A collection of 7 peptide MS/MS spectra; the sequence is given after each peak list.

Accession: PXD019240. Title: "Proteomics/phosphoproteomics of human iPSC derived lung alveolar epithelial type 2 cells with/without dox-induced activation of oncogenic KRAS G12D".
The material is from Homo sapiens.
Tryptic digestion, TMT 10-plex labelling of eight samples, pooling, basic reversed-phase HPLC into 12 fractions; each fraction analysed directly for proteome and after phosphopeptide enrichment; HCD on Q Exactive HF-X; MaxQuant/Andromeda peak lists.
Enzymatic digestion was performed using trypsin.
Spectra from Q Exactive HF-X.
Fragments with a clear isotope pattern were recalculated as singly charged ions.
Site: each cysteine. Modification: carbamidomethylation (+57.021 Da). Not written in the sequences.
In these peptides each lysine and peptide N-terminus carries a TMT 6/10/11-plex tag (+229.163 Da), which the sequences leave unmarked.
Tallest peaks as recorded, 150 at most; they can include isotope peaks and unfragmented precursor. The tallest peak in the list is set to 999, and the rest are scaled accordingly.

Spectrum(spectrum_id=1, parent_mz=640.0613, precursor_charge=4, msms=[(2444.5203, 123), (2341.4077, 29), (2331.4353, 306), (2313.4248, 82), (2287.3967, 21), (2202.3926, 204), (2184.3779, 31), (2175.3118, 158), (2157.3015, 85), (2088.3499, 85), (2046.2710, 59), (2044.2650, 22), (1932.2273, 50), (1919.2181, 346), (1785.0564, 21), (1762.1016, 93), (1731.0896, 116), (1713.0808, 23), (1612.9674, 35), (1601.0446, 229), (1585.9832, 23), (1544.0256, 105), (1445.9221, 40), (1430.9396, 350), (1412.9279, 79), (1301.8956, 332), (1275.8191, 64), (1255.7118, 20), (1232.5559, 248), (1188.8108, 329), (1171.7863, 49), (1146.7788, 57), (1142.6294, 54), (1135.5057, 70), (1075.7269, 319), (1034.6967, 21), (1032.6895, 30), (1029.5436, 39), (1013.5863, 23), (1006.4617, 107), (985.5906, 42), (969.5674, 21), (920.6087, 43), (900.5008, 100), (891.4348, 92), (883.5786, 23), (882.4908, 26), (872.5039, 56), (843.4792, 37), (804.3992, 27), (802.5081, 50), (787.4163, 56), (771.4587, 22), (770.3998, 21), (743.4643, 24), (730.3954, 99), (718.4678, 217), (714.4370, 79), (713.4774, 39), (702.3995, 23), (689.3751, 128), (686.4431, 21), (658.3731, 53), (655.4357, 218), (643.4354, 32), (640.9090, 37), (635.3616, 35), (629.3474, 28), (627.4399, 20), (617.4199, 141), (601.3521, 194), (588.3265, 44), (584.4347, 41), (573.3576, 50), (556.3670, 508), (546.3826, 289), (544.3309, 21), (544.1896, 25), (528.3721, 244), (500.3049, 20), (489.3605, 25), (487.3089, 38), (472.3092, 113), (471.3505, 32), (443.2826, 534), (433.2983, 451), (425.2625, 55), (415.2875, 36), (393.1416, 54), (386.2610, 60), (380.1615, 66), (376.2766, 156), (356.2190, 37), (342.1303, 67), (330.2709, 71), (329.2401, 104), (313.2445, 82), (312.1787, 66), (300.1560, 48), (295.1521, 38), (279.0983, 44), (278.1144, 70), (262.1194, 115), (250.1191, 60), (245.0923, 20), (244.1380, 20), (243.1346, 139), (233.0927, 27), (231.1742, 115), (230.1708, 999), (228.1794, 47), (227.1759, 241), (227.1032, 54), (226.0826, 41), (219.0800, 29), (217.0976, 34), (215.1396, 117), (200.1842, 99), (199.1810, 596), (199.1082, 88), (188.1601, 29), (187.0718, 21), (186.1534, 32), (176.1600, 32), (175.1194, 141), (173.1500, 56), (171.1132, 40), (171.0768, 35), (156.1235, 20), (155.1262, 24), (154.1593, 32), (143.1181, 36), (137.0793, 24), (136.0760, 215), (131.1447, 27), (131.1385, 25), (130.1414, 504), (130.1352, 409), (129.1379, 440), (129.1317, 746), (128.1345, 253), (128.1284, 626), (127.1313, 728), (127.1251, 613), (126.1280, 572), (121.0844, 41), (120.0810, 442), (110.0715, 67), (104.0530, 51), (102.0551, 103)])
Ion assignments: 175.1194 y1 | 312.1787 y2 | 425.2625 y3 | 588.3265 y4 | 689.3751 y5 | 804.3992 y6 | 891.4348 y7 | 1006.4617 y8 | 1135.5057 y9 | 1232.5559 y10 | 329.2401 b1 | 443.2826 b2 | 556.3670 b3 | 655.4357 b4 | 802.5081 b5 | 295.1521 y2-NH3 | 415.2875 a2 | 528.3721 a3 | 627.4399 a4 | 342.1303 internal-PED | 393.1416 internal-NYD | 544.1896 internal-PEDSD | 102.0551 imm. E | 104.0530 imm. M | 110.0715 imm. H | 120.0810 imm. F | 136.0760 imm. Y | 230.1708 tag ion | 126.1280 tag reporter | 127.1251 tag reporter | 127.1313 tag reporter | 128.1284 tag reporter | 128.1345 tag reporter | 129.1317 tag reporter | 129.1379 tag reporter | 130.1352 tag reporter | 130.1414 tag reporter | 131.1385 tag reporter | 131.1447 tag reporter | 121.0844 imm. F isotope | 137.0793 imm. Y isotope | 231.1742 tag ion isotope
Candidates:
  VNIVFNYDMPEDSDTYLHR (99%)

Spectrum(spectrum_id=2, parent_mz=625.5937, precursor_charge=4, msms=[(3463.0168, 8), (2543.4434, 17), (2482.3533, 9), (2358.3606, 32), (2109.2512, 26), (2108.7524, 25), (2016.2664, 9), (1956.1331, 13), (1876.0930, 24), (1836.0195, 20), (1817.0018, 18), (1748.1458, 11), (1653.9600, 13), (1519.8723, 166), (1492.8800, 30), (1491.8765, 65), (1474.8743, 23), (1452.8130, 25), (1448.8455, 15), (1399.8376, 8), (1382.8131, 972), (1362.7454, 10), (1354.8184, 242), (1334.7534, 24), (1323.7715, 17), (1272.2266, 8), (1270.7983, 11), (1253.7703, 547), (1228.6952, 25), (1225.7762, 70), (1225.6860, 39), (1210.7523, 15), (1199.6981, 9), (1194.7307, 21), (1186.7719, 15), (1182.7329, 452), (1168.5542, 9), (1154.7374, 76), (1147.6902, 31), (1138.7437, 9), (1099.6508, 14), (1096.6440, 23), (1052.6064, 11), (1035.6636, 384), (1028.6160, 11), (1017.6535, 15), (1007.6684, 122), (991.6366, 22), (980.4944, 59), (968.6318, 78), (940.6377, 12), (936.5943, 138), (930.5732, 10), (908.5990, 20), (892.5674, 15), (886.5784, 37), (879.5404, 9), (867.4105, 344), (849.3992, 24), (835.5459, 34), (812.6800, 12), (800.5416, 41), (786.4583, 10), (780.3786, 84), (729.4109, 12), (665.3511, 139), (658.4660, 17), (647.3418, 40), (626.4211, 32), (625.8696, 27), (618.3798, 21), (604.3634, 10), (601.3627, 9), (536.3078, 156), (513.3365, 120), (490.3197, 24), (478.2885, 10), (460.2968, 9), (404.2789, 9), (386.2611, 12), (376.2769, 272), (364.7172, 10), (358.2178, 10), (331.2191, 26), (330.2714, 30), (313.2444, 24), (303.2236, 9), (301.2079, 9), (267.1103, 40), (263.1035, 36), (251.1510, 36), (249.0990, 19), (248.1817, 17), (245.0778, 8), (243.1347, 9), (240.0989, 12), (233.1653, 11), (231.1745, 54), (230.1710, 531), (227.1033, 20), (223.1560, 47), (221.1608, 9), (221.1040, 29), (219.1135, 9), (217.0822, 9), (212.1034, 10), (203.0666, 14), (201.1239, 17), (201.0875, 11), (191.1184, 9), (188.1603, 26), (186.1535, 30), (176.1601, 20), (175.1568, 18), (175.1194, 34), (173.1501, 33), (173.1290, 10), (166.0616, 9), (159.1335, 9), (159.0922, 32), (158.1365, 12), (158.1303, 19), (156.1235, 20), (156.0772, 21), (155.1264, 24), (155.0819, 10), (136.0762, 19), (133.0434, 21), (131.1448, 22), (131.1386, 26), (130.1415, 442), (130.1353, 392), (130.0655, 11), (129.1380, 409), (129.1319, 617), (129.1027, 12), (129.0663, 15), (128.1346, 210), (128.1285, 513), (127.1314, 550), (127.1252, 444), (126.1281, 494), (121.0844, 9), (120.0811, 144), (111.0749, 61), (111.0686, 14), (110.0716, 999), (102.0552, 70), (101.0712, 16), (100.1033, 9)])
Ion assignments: 376.2769 y1 | 536.3078 y2 | 665.3511 y3 | 780.3786 y4 | 867.4105 y5 | 980.4944 y6 | 331.2191 b1 | 478.2885 b2 | 835.5459 b3 | 936.5943 b4 | 1035.6636 b5 | 1182.7329 b6 | 1253.7703 b7 | 1382.8131 b8 | 1519.8723 b9 | 647.3418 y3-H2O | 849.3992 y5-H2O | 1017.6535 b5-H2O | 618.3798 b7-H2O²⁺ | 1817.0018 b12-H2O | 303.2236 a1 | 908.5990 a4 | 1007.6684 a5 | 1154.7374 a6 | 1225.7762 a7 | 1354.8184 a8 | 1491.8765 a9 | 173.1290 internal-TV-CO | 191.1184 internal-FA-CO | 201.0875 internal-AE | 201.1239 internal-TV | 203.0666 internal-SD | 217.0822 internal-DE-CO | 219.1135 internal-FA | 223.1560 internal-HI-CO | 245.0778 internal-DE | 249.0990 internal-EH-H2O | 251.1510 internal-HI | 267.1103 internal-EH | 102.0552 imm. E | 110.0716 imm. H | 120.0811 imm. F | 133.0434 imm. C(cam) | 230.1710 tag ion | 126.1281 tag reporter | 127.1252 tag reporter | 127.1314 tag reporter | 128.1285 tag reporter | 128.1346 tag reporter | 129.1319 tag reporter | 129.1380 tag reporter | 130.1353 tag reporter | 130.1415 tag reporter | 131.1386 tag reporter | 131.1448 tag reporter | 111.0749 imm. H isotope | 121.0844 imm. F isotope | 231.1745 tag ion isotope | 1492.8800 a9 isotope
Candidates:
  TFKTVFAEHISDECK (99%)

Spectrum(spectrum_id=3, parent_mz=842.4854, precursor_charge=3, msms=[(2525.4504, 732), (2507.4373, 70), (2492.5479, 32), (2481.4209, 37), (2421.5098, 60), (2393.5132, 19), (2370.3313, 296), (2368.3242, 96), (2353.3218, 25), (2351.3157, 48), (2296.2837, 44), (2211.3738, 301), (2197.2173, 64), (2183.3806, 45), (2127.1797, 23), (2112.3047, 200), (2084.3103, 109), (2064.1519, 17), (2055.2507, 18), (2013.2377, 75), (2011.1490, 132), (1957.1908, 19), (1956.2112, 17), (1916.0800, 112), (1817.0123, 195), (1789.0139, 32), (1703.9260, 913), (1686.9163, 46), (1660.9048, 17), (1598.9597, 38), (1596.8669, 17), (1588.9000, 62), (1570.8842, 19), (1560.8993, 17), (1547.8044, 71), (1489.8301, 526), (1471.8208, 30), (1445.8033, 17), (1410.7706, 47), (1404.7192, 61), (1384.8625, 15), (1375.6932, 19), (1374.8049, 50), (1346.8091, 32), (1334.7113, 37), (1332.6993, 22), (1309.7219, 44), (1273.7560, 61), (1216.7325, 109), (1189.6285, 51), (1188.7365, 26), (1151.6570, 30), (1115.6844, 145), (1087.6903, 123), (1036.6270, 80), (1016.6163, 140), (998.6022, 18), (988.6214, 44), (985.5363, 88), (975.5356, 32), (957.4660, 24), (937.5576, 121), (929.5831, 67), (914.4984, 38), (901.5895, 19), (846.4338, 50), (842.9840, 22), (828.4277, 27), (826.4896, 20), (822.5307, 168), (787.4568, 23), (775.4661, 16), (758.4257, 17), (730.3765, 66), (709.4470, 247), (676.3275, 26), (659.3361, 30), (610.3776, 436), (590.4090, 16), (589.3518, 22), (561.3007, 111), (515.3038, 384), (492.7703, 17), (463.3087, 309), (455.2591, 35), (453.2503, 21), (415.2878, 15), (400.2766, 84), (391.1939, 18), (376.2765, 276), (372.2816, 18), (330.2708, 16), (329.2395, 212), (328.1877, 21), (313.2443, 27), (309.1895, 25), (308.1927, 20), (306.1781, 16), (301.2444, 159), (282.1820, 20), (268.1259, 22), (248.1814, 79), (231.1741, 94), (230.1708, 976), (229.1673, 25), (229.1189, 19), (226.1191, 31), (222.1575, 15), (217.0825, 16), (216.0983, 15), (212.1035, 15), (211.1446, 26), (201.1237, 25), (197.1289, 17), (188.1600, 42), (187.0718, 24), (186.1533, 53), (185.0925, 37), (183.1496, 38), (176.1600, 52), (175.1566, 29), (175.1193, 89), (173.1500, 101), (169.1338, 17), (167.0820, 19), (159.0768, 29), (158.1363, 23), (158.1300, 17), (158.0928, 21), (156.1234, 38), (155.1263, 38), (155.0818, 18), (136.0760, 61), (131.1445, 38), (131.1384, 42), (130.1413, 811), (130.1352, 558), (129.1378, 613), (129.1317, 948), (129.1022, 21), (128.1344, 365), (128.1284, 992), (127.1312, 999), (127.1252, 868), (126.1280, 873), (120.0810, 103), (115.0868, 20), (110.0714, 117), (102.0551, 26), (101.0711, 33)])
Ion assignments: 376.2765 y1 | 463.3087 y2 | 610.3776 y3 | 709.4470 y4 | 822.5307 y5 | 937.5576 y6 | 1036.6270 y7 | 1151.6570 y8 | 1309.7219 y10 | 1410.7706 y11 | 1596.8669 y13 | 2011.1490 y15 | 2197.2173 y17 | 329.2395 b1 | 400.2766 b2 | 515.3038 b3 | 929.5831 b5 | 1016.6163 b6 | 1115.6844 b7 | 1216.7325 b8 | 1273.7560 b9 | 1374.8049 b10 | 1489.8301 b11 | 1588.9000 b12 | 1703.9260 b13 | 1817.0123 b14 | 1916.0800 b15 | 998.6022 b6-H2O | 1471.8208 b11-H2O | 1570.8842 b12-H2O | 301.2444 a1 | 372.2816 a2 | 901.5895 a5 | 988.6214 a6 | 1087.6903 a7 | 1188.7365 a8 | 1346.8091 a10 | 1560.8993 a12 | 1789.0139 a14 | 2525.4504 precursor | 159.0768 internal-TG | 187.0718 internal-AD | 201.1237 internal-VT | 217.0825 internal-TD | 229.1189 internal-DI | 328.1877 internal-VDI | 415.2878 internal-GK | 120.0810 imm. F | 230.1708 tag ion | 126.1280 tag reporter | 127.1252 tag reporter | 127.1312 tag reporter | 128.1284 tag reporter | 128.1344 tag reporter | 129.1317 tag reporter | 129.1378 tag reporter | 130.1352 tag reporter | 130.1413 tag reporter | 131.1384 tag reporter | 131.1445 tag reporter | 231.1741 tag ion isotope
Candidates:
  VADGKSVTGTDVDIVFSK (99%)

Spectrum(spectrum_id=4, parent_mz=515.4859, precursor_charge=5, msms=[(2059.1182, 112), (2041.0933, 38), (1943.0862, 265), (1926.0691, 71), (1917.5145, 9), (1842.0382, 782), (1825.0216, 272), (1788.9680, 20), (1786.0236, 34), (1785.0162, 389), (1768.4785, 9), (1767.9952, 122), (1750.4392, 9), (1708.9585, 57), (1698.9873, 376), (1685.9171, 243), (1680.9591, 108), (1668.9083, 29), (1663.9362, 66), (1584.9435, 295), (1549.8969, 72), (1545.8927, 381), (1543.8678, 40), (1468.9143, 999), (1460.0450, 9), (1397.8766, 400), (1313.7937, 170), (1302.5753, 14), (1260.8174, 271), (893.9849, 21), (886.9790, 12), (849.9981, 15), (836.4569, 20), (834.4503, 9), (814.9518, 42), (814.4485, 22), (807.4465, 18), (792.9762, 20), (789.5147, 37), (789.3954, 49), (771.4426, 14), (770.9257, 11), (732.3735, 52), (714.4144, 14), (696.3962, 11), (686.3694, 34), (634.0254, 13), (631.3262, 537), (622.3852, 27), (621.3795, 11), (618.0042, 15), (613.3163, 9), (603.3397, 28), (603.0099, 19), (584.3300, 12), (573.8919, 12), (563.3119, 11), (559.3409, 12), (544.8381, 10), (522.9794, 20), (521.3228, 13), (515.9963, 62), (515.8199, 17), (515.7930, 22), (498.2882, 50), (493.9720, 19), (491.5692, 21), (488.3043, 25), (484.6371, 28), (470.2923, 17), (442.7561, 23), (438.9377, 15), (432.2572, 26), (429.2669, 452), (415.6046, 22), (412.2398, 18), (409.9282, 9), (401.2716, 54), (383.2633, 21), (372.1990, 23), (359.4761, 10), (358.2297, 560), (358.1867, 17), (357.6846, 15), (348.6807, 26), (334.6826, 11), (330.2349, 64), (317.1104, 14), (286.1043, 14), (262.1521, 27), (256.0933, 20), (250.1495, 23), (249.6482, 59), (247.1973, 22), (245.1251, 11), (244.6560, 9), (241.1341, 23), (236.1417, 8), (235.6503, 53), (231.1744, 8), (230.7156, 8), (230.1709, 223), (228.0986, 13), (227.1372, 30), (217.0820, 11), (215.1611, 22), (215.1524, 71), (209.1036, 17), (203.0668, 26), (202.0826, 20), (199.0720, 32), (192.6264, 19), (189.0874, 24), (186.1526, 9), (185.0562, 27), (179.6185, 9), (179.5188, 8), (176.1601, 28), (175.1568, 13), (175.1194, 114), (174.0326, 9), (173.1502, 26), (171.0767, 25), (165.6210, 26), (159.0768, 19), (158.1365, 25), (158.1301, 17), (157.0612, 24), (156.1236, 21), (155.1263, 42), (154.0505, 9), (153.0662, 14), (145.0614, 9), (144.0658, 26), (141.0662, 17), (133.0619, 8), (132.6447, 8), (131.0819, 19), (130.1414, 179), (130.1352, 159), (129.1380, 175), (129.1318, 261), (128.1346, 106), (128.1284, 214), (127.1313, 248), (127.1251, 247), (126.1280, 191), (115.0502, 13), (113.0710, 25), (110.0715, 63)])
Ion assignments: 175.1194 y1 | 262.1521 y2 | 432.2572 y4 | 789.5147 y5 | 573.8919 y6²⁺ | 1260.8174 y7 | 1397.8766 y8 | 1468.9143 y9 | 1785.0162 y12 | 1842.0382 y13 | 1943.0862 y14 | 358.2297 b1 | 429.2669 b2 | 631.3262 b4 | 732.3735 b5 | 789.3954 b6 | 245.1251 y2-NH3 | 1680.9591 y11-NH3 | 1767.9952 y12-NH3 | 1825.0216 y13-NH3 | 1926.0691 y14-NH3 | 2041.0933 y15-NH3 | 412.2398 b2-NH3 | 498.2882 b3-H2O | 613.3163 b4-H2O | 330.2349 a1 | 401.2716 a2 | 488.3043 a3 | 131.0819 internal-AS-CO | 141.0662 internal-AS-H2O | 145.0614 internal-GS | 159.0768 internal-AS | 185.0562 internal-SD-H2O | 189.0874 internal-DT-CO | 199.0720 internal-DT-H2O | 202.0826 internal-SN | 203.0668 internal-SD | 209.1036 internal-AH | 217.0820 internal-DT | 317.1104 internal-SND | 110.0715 imm. H | 230.1709 tag ion | 126.1280 tag reporter | 127.1251 tag reporter | 127.1313 tag reporter | 128.1284 tag reporter | 128.1346 tag reporter | 129.1318 tag reporter | 129.1380 tag reporter | 130.1352 tag reporter | 130.1414 tag reporter | 231.1744 tag ion isotope | 1786.0236 y12 isotope
Candidates:
  QASDTGSNDAHNKKAVSR (99%)

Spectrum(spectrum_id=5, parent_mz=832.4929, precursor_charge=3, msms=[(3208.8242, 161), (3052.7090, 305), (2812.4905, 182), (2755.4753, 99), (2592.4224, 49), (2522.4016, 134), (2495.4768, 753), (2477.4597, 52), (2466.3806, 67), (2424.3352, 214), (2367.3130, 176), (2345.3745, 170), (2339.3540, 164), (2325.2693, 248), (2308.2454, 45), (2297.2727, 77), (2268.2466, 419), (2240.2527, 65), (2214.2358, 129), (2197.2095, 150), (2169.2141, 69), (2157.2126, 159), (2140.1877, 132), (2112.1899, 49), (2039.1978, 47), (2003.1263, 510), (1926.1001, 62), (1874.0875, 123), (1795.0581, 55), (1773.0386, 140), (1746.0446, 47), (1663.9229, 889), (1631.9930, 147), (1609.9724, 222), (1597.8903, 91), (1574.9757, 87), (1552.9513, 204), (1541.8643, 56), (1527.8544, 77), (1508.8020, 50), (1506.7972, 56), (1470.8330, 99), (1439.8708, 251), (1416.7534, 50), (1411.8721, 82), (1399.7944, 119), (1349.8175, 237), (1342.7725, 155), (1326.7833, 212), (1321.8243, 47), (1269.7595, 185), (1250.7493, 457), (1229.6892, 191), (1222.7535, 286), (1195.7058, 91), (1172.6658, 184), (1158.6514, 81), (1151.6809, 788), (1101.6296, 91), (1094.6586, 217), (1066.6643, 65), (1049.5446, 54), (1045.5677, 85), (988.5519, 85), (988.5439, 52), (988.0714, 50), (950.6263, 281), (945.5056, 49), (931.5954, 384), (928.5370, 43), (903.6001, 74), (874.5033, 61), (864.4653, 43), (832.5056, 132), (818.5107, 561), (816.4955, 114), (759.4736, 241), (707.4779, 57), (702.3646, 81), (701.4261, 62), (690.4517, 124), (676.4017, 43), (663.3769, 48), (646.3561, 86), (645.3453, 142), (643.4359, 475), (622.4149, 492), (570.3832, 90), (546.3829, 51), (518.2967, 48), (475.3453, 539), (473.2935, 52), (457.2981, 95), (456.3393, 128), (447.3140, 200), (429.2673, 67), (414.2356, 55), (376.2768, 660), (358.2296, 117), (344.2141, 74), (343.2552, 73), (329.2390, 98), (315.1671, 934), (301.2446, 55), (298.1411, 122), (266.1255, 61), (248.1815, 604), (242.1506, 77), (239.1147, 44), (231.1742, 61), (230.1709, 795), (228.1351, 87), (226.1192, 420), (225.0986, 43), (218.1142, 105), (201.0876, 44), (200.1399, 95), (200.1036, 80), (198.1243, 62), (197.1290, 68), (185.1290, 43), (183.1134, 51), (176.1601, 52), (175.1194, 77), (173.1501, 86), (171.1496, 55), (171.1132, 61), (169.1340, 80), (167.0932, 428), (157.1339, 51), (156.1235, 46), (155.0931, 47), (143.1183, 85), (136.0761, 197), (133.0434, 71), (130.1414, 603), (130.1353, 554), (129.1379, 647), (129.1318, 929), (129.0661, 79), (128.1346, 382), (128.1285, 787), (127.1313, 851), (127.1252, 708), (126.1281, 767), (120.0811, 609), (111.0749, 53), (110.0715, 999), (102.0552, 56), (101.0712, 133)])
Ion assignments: 376.2768 y1 | 447.3140 y2 | 1574.9757 y11 | 1631.9930 y12 | 816.4955 y12²⁺ | 1795.0581 y13 | 1926.1001 y14 | 2039.1978 y15 | 344.2141 b1 | 457.2981 b2 | 570.3832 b3 | 701.4261 b4 | 2495.4768 precursor | 120.0811 imm. F | 136.0761 imm. Y | 230.1709 tag ion | 126.1281 tag reporter | 127.1252 tag reporter | 127.1313 tag reporter | 128.1285 tag reporter | 128.1346 tag reporter | 129.1318 tag reporter | 129.1379 tag reporter | 130.1353 tag reporter | 130.1414 tag reporter | 231.1742 tag ion isotope
Candidates:
  NILMYGPPGTGKTLFAK (90%)

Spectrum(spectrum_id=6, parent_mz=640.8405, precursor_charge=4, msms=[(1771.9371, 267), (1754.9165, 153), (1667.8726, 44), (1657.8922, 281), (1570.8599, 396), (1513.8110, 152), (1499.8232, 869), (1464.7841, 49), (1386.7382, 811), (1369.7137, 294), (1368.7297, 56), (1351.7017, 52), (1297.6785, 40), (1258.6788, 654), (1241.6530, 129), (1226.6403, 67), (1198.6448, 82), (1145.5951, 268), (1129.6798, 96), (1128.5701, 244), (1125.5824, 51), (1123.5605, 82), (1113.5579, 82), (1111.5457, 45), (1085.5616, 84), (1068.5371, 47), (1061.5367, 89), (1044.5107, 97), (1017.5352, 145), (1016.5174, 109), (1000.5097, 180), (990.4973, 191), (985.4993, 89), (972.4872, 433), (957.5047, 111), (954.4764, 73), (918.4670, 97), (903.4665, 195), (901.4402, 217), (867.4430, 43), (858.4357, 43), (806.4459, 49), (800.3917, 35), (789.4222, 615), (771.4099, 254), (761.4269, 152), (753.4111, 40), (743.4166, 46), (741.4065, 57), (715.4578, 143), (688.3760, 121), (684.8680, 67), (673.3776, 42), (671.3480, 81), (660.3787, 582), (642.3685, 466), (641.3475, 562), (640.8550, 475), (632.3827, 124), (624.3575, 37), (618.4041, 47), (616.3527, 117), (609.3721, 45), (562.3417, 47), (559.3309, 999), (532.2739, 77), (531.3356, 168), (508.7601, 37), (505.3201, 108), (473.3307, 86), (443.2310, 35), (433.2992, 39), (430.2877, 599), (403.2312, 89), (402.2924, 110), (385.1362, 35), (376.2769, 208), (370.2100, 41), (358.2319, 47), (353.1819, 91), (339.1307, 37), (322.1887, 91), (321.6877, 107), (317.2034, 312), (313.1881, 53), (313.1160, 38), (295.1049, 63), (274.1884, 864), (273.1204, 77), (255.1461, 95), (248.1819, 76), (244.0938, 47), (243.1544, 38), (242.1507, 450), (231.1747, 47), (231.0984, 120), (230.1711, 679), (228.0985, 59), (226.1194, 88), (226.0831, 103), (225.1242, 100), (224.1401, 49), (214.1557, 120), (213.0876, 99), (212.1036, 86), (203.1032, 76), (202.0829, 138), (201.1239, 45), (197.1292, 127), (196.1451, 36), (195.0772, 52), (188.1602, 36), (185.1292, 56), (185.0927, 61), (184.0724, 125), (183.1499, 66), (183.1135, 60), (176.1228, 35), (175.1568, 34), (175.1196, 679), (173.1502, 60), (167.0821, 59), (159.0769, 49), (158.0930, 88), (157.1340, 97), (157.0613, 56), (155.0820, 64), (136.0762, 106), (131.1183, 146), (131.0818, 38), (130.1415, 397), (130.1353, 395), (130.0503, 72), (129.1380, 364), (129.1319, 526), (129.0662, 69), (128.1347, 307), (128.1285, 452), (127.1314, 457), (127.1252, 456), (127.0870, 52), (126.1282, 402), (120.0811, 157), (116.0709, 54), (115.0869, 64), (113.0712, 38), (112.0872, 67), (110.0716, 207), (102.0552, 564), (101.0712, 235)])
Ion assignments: 175.1196 y1 | 274.1884 y2 | 403.2312 y3 | 532.2739 y4 | 688.3760 y5 | 918.4670 y7 | 1017.5352 y8 | 1145.5951 y9 | 1258.6788 y10 | 1386.7382 y11 | 1499.8232 y12 | 1570.8599 y13 | 1657.8922 y14 | 1771.9371 y15 | 317.2034 b1 | 430.2877 b2 | 559.3309 b3 | 660.3787 b4 | 789.4222 b5 | 903.4665 b6 | 990.4973 b7 | 1061.5367 b8 | 158.0930 y1-NH3 | 671.3480 y5-NH3 | 800.3917 y6-NH3 | 901.4402 y7-NH3 | 1000.5097 y8-NH3 | 1128.5701 y9-NH3 | 1241.6530 y10-NH3 | 1368.7297 y11-H2O | 1369.7137 y11-NH3 | 684.8680 y11-H2O²⁺ | 741.4065 y12-H2O²⁺ | 1754.9165 y15-NH3 | 771.4099 b5-H2O | 972.4872 b7-H2O | 1044.5107 b8-NH3 | 402.2924 a2 | 531.3356 a3 | 632.3827 a4 | 761.4269 a5 | 131.0818 internal-SA-CO | 157.1340 internal-AL-CO | 159.0769 internal-SA | 183.1135 internal-VT-H2O | 184.0724 internal-NS-H2O | 185.1292 internal-AL | 201.1239 internal-VT | 202.0829 internal-NS | 203.1032 internal-ET-CO | 213.0876 internal-ET-H2O | 214.1557 internal-LQ-CO | 226.0831 internal-EN-H2O | 231.0984 internal-ET | 242.1507 internal-LQ | 244.0938 internal-EN | 273.1204 internal-NSA | 313.1881 internal-ALQ | 370.2100 internal-QLQ | 101.0712 imm. Q | 102.0552 imm. E | 112.0872 imm. R-NH3 | 230.1711 tag ion | 126.1282 tag reporter | 127.1252 tag reporter | 127.1314 tag reporter | 128.1285 tag reporter | 128.1347 tag reporter | 129.1319 tag reporter | 129.1380 tag reporter | 130.1353 tag reporter | 130.1415 tag reporter | 176.1228 y1 isotope | 231.1747 tag ion isotope | 243.1544 internal-LQ isotope
Candidates:
  SLETENSALQLQVTEREEVR (99%)

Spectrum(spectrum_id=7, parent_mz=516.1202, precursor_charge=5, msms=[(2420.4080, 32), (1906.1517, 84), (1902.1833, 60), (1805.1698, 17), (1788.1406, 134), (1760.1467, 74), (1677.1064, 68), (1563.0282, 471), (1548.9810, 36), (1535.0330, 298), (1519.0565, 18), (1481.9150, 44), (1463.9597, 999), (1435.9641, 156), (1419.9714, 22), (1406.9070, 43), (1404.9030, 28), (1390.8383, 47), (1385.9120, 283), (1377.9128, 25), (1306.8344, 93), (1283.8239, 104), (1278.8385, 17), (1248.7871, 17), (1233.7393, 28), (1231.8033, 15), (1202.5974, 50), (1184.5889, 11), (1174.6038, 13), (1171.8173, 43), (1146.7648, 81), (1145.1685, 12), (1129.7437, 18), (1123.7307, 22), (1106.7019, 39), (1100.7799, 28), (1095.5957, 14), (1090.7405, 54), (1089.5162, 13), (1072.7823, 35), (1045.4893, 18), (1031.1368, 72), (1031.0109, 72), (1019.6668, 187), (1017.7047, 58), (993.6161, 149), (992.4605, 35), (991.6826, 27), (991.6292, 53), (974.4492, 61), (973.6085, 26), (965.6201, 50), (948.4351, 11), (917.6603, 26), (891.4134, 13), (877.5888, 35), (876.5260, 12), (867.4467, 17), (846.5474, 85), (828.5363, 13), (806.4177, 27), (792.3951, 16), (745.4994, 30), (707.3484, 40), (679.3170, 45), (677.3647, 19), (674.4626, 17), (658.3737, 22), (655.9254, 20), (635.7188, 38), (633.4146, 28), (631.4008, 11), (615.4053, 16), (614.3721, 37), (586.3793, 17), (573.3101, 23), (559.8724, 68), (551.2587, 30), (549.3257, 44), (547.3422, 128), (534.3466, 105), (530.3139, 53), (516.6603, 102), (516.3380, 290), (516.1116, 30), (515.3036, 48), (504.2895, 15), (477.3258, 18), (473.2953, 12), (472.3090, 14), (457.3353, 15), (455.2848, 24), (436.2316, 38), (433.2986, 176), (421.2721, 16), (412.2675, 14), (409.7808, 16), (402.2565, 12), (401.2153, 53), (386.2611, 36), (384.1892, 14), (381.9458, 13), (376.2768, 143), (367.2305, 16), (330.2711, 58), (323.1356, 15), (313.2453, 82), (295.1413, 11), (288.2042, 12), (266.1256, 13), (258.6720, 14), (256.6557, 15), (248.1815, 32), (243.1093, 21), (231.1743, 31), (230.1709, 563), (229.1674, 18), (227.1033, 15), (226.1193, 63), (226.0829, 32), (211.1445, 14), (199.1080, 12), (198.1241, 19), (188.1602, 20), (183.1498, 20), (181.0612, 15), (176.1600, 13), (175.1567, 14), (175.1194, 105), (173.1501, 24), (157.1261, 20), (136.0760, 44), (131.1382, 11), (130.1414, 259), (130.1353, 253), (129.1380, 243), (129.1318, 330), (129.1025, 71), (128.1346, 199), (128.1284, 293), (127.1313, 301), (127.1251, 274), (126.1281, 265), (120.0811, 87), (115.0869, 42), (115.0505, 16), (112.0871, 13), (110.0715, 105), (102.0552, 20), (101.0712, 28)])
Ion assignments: 376.2768 y1 | 877.5888 y4 | 991.6292 y5 | 1233.7393 y7 | 402.2565 b2 | 549.3257 b3 | 1019.6668 b5 | 559.8724 b6²⁺ | 101.0712 imm. Q | 120.0811 imm. F | 230.1709 tag ion | 126.1281 tag reporter | 127.1251 tag reporter | 127.1313 tag reporter | 128.1284 tag reporter | 128.1346 tag reporter | 129.1318 tag reporter | 129.1380 tag reporter | 130.1353 tag reporter | 130.1414 tag reporter | 131.1382 tag reporter | 231.1743 tag ion isotope
Candidates:
  ATFIKVPQNQNGKSK (90%)